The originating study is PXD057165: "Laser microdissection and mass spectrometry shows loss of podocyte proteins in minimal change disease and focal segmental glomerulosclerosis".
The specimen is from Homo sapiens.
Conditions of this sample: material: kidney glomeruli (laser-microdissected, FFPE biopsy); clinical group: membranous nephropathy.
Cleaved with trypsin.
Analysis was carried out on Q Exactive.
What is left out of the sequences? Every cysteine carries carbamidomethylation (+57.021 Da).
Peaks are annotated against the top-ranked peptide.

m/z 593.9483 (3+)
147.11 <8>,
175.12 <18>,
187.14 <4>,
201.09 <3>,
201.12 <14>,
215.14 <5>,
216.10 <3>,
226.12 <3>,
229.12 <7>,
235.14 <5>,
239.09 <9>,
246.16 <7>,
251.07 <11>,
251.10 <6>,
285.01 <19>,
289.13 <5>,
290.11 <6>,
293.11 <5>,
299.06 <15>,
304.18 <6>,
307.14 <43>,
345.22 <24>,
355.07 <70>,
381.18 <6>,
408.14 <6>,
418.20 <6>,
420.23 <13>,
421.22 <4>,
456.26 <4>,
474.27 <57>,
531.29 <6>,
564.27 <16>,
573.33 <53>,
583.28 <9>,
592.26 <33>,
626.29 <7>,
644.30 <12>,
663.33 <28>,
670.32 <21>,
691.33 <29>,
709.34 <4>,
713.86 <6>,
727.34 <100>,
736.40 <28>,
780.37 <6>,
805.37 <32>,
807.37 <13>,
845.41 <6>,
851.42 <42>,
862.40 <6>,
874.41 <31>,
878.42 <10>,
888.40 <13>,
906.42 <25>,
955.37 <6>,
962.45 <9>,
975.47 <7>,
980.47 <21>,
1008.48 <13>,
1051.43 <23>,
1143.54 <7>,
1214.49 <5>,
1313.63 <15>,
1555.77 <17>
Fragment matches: 147.11: y1, 307.14: y2, 420.23: y3, 583.28: y4, 670.32: y5, 727.34: y6, 874.41: y7, 304.18: b2, 592.26: b4, 691.33: b5, 805.37: b6, 906.42: b7, 289.13: y2-H2O, 290.11: y2-NH3, 709.34: y6-H2O, 888.40: b7-H2O, 564.27: a4, 663.33: a5, 878.42: a7
ID: FRQCVNTFGSYICK (prob. 99%)
Modifications: only the fixed ones
Elemental formula: C78H118N22O22S2
Theoretical neutral mass: 1778.8232 Da
Explained intensity: 41%
Organism: Homo sapiens
Observed mass: 1778.823 Da
Stretches of unproven order: F1-R2, Q3-C4